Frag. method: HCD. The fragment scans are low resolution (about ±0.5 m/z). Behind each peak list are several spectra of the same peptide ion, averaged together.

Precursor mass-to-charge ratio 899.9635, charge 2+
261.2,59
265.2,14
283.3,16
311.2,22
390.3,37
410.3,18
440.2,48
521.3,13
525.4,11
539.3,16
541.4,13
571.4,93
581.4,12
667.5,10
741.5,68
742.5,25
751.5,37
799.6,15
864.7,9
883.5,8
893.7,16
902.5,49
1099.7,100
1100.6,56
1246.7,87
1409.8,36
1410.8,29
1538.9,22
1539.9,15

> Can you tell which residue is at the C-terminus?
Arginine, written R.

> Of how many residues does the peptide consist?
15 residues.

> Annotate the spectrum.
ion	m/z
y5	571.4
y7	741.5
y10	1099.7
y11	1246.7
y12	1409.8
y13	1538.9
b2	261.2
b3	390.3
b6	799.6
y6-NH3	667.5
y8-H2O	883.5
y10-H2O^2+	541.4
a4	525.4
y7 isotope	742.5
y10 isotope	1100.6
y12 isotope	1410.8
y13 isotope	1539.9

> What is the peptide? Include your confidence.
IFEYFVVC(cam)GLGPEIR 0.99

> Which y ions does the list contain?
y5, y7, y10, y11, y12 and y13.

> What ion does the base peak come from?
m/z 1099.7 = y10; the last 10 residues (VVCGLGPEIR), charge 1+.